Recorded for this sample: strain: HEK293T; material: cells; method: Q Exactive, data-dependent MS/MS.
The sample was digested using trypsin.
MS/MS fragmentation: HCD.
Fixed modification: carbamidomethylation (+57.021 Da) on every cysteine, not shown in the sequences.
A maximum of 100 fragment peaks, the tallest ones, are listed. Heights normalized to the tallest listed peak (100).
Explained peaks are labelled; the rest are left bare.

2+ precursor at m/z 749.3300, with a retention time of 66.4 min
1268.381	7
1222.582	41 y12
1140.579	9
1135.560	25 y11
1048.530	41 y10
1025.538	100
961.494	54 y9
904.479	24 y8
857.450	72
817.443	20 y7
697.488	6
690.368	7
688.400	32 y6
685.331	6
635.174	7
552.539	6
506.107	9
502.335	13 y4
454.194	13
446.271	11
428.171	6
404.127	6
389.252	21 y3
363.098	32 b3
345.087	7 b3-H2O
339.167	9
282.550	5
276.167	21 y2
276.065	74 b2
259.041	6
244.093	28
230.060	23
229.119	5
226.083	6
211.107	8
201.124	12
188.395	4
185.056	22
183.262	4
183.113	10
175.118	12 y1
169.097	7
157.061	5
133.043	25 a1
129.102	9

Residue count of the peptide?
It contains 14 residues.

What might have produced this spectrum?
CDSSSGSEGEILTR
Reliability: firm, 99%

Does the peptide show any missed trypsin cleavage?
Zero missed sites.

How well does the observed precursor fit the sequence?
The mass error is +2.8 ppm, as the calculated m/z is 749.3279.